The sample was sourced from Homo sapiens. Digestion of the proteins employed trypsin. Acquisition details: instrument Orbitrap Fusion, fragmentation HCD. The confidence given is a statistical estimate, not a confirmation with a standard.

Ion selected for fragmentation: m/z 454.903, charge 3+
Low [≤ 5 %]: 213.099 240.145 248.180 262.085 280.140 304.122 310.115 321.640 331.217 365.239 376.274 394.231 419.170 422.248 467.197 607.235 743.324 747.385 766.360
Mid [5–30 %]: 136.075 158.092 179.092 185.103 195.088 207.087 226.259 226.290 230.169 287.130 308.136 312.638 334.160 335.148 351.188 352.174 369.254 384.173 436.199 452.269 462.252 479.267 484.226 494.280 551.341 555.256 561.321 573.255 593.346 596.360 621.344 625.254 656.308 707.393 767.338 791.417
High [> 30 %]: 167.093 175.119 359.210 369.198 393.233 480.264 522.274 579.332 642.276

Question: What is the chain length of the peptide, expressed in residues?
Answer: 9 residues.

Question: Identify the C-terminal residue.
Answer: Arginine, i.e. R.

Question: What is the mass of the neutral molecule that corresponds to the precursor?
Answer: 1361.687 Da, found by subtracting 1.00728 from the m/z and multiplying the difference by 3.

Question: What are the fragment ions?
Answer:
y1 175.119
y2 369.198
y2++ 185.103
y3 484.226
y5 656.308
b1 393.233
b2 480.264
b3 579.332
b4 707.393
y1-NH3 158.092
y2-H2O 351.188
y2-NH3 352.174
y3-NH3 467.197
y6-H2O 766.360
y6-NH3 767.338
y6-NH3++ 384.173
b2-H2O 462.252
b3-H2O 561.321
b5-NH3 791.417
a1 365.239
a2 452.269
a3 551.341
internal DH(+57.02) 310.115
imm. Y 136.075
cleaved tag 230.169

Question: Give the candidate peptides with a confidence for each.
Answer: (+229.16)-YSVQTADH(+57.02)R [90%]

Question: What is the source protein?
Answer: Fascin (FSCN1, Q16658), residues 186 to 194.

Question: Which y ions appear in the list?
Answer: y1, y2, y3 and y5.

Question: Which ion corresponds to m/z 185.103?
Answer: The peak at m/z 185.103 is the ion y2++, which here means the last 2 residues (HR), charge 2+.